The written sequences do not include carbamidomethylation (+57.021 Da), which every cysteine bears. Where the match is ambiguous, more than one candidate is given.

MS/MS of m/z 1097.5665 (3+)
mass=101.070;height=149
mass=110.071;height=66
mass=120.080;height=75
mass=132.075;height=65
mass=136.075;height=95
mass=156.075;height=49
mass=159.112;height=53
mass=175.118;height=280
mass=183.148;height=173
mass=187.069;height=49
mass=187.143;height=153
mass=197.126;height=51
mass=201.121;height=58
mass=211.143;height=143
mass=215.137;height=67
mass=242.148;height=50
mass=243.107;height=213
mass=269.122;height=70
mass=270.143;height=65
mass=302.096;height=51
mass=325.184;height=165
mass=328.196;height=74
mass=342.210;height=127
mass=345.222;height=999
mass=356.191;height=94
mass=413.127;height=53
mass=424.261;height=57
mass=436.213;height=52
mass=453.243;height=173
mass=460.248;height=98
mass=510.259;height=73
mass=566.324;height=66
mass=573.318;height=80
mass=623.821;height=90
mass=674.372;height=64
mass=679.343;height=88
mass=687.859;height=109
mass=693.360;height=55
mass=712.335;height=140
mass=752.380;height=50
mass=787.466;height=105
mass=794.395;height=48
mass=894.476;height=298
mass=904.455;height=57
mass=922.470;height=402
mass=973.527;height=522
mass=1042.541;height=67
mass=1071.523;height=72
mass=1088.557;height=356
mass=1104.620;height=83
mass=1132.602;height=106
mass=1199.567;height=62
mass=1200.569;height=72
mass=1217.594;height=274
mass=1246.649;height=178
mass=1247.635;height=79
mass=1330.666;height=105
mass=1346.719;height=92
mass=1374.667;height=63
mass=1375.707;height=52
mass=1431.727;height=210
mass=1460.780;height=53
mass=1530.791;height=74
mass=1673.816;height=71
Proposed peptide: AGTGPDGRPIPLNQLADSVTIEN(deam)GELTLDGLR - almost certain
Modifications: deamidation on N23
Formula: C140H232N40O51
Theoretical neutral mass: 3289.6790 Da
Precursor error: -0.4 ppm
Intensity explained: 81%
Backbone bonds with an ion: 17 of 31
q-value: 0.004
Order not shown by the fragments: A1-R8, P9-I10, L15-S18, G24-E25, T27-L28, G30-L31
Annotated peaks:
- y1, 175.118
- y3, 345.222
- y4, 460.248
- y6, 674.372
- y7, 787.466
- y9, 973.527
- y10, 1088.557
- y11, 1217.594
- y12, 1330.666
- y13, 1431.727
- y14, 1530.791
- b8, 712.335
- b10, 922.470
- b11²⁺, 510.259
- b12, 1132.602
- b13, 1246.649
- b13²⁺, 623.821
- b14²⁺, 687.859
- y3-NH3, 328.196
- y10-NH3, 1071.523
- y11-NH3, 1200.569
- b4-H2O, 269.122
- b10-H2O, 904.455
- b14-NH3²⁺, 679.343
- a2, 101.070
- a10, 894.476
- internal PI-CO, 183.148
- internal AD, 187.069
- internal TI-CO, 187.143
- internal TI-H2O, 197.126
- internal VT, 201.121
- internal PI, 211.143
- internal TI, 215.137
- internal QL, 242.148
- internal NQ, 243.107
- internal EN(deam)G, 302.096
- internal PLN, 325.184
- internal LNQ, 356.191
- internal GRPI, 424.261
- internal PLNQ, 453.243
- internal PLNQL, 566.324

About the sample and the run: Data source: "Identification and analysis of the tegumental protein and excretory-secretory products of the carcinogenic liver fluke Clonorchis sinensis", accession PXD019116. The study covers Rattus norvegicus and Clonorchis sinensis. Experimental condition: time: adult stage. The digest was prepared with trypsin. The experiment used LTQ Orbitrap Elite as its mass spectrometer.